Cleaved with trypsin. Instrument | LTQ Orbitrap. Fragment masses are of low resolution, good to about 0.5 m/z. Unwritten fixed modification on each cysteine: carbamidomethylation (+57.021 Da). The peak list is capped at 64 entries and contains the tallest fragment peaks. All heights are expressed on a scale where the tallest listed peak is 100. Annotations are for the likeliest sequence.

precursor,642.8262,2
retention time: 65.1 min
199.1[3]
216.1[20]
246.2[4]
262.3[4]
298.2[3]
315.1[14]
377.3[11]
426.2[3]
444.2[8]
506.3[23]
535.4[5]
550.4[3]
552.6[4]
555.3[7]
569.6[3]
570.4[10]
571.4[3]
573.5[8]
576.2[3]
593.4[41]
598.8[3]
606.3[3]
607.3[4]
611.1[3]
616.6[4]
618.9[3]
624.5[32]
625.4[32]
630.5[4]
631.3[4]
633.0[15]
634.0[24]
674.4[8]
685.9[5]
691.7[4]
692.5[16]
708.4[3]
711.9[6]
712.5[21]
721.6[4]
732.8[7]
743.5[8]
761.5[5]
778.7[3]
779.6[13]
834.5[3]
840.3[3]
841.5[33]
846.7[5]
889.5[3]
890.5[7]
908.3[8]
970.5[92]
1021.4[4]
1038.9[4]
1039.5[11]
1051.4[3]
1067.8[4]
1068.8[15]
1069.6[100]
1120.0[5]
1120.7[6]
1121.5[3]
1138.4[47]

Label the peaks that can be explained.
712.5: y6, 841.5: y7, 970.5: y8, 1069.6: y9, 535.4: y9(2+), 216.1: b2, 315.1: b3, 444.2: b4, 573.5: b5, 199.1: b2-NH3, 298.2: b3-NH3, 426.2: b4-H2O, 555.3: b5-H2O, 634.0: parent-H2O(2+)

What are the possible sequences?
1) SQVEELSEMVK[Label:13C(6)] - 99%

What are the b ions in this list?
b2, b3, b4 and b5.

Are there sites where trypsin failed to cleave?
No site was missed.